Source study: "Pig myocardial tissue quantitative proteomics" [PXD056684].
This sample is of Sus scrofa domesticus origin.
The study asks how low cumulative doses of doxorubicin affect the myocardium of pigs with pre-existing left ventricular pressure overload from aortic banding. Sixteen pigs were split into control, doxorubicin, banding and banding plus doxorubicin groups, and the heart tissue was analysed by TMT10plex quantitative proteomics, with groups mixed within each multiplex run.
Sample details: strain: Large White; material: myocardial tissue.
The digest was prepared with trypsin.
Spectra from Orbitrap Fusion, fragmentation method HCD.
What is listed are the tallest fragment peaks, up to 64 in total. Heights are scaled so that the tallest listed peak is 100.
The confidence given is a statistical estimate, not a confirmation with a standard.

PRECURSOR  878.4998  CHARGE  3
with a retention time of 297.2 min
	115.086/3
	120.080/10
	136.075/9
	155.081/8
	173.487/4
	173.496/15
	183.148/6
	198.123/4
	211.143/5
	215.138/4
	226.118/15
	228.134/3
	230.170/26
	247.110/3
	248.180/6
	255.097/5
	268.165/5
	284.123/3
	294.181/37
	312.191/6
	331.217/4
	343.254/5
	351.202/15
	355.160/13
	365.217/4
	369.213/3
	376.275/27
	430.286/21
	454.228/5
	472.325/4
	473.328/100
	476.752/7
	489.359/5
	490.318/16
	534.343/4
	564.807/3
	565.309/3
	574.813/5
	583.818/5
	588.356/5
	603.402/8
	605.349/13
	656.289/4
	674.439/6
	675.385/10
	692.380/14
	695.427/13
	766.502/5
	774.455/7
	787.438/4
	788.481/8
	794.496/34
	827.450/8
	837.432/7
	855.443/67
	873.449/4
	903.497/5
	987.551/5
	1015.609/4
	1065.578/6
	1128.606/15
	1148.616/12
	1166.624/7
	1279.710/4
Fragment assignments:
120.080,immonium F
136.075,immonium Y
183.148,int. PI-CO
198.123,int. PQ-CO
211.143,int. PI
215.138,int. IT
226.118,int. PQ
230.170,whole tag
294.181,int. PIT-H2O
312.191,int. PIT
343.254,b1
355.160,int. PQE
376.275,y1
454.228,int. PQEV
473.328,y2
490.318,b2
564.807,y8 2+
565.309,y8 2+ isotope
588.356,y3
605.349,b3
656.289,int. PQEVSD
675.385,y4
692.380,b4
774.455,y5
827.450,a5
837.432,b5-H2O
855.443,b5
903.497,y6
1065.578,b7
1128.606,y8
1148.616,b8-H2O
1166.624,b8
1279.710,b9
Sequence: (tmt)-LFDSYPITLIIPQEVSDPK(tmt)
Assignment confidence: 0.99
PTMs: a TMT 6/10/11-plex tag on the N-terminus and a TMT 6/10/11-plex tag on K19
Calculated monoisotopic mass: 2632.4770 Da
Matched intensity: 68%
Bond coverage: 15 of 18
Precursor neutral mass: 2632.478 Da
Order not shown by the fragments: P6-I7, P12-Q13
Likely co-fragmented peptide: (tmt)-TVPPAVPGITFLSGGQSEEEASINLNAINK(tmt) (4+), giving b2 430.286, y3 603.402, y4 674.439, b5 695.427, y5 788.481, b6 794.496, y7 1015.609